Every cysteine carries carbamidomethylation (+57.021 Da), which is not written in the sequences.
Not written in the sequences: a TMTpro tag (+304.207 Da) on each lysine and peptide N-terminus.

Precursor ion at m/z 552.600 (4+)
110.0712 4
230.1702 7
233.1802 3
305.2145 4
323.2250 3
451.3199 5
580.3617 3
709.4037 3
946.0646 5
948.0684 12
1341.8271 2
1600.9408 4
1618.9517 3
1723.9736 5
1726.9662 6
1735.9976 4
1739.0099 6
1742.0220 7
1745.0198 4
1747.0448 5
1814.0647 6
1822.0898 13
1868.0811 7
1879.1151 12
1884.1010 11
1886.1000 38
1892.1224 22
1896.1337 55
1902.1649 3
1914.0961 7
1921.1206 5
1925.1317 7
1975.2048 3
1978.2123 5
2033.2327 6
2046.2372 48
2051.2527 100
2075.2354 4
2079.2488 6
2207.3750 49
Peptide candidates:
1. KESIKEEK [good, 90%]
Mods: only the fixed ones
Calculated mass: 2206.3679 Da
Intensity explained: 13%
Backbone bonds with an ion: 4 of 7
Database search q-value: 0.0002
Source protein: Translocation protein SEC62 (Sec62, Q7TP42)
Location: 334-341
Taxon: Rattus norvegicus
Order taken from the database: K1-E2, S3-K5
Ion assignments: tag ion at 305.2145, y1 at 451.3199, y2 at 580.3617, y3 at 709.4037, y6 at 1341.8271, p at 2207.3750

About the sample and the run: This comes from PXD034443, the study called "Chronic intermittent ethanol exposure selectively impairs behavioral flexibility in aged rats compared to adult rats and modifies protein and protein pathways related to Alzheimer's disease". Sample origin: Rattus norvegicus. Experimental condition: material: hippocampus; time: young adult (8 weeks old at start); tmt mix: ethanol gavage and water gavage rats; fraction: 9. The digesting enzyme was trypsin. Instrument used: Q Exactive HF.